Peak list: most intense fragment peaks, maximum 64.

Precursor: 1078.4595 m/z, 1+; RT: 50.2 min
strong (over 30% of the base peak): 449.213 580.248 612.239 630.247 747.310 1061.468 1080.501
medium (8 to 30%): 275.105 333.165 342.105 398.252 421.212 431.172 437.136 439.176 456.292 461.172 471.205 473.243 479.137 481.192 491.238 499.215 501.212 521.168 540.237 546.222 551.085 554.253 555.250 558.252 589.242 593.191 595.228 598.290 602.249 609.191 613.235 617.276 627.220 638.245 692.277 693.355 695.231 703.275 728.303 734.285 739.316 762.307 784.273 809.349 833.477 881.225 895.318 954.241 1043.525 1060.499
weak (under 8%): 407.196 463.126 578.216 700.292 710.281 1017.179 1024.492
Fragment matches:
  449.21 y3
  580.25 y4
  499.22 b5
  630.25 b6
  481.19 b5-H2O
  612.24 b6-H2O
  613.24 b6-NH3
  710.28 b7-NH3
  1061.47 parent-NH3
  501.21 internal PSANM
Plausible peptides:
1) EPSANMPWF (confidence 0.90)
Calculated monoisotopic mass: 1077.4590 Da | Error: -6.3 ppm | Explained intensity: 36% | Residues the ladder does not order: E1-N5, P7-F9

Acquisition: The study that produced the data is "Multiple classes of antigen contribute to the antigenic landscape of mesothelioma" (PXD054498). The analysed material came from Homo sapiens. Experimental condition: material: pleural effusion cells; clinical group: epithelioid malignant pleural mesothelioma; extract: HLA class I peptides (W6/32 immunoprecipitation). There was no protease digestion in this experiment. The instrument used was Bruker Daltonics timsTOF series.